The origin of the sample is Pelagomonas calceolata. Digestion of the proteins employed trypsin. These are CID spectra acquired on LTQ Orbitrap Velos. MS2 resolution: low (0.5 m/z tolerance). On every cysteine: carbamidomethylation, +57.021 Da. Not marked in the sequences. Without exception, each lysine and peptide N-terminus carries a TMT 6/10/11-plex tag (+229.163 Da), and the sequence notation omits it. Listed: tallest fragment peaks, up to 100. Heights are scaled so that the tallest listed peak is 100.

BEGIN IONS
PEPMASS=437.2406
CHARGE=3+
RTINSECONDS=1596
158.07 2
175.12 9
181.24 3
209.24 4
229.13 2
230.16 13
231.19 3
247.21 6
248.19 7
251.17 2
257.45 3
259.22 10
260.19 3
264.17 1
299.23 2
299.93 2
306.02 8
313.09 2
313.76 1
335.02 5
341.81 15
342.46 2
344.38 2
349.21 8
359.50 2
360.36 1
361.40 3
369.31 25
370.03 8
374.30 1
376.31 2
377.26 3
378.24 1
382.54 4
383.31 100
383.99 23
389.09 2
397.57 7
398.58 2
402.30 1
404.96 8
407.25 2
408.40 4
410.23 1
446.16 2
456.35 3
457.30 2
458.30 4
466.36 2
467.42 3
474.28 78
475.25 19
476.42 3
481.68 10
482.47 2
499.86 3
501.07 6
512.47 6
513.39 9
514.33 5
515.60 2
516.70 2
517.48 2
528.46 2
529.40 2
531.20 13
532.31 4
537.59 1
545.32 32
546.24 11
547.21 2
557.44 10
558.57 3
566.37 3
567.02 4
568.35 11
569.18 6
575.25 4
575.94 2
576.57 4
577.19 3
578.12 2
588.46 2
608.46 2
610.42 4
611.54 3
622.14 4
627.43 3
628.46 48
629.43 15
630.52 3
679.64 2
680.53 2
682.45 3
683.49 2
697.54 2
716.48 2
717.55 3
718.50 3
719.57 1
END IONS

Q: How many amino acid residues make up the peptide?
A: It contains 10 residues.

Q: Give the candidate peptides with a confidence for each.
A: EVVAHAPSDR [99%]

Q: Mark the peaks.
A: [(383.31, "b5^2+"), (474.28, "y4"), (628.46, "b4"), (545.32, "y5"), (475.25, "y4 isotope"), (629.43, "b4 isotope"), (341.81, "y6^2+"), (568.35, "b9^2+"), (546.24, "y5 isotope"), (557.44, "b3"), (175.12, "y1"), (610.42, "b4-H2O"), (458.30, "b2"), (682.45, "y6"), (558.57, "b3 isotope"), (683.49, "y6 isotope")]

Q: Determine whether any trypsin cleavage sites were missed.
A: The peptide contains none.

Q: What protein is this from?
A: TATA-binding protein interacting (TIP20) domain-containing protein (PECAL_5P16720, A0A8J2X381), residues 910 to 919.

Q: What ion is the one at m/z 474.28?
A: Peak at m/z 474.28, assigned y4: the last 4 residues (PSDR), charge 1+.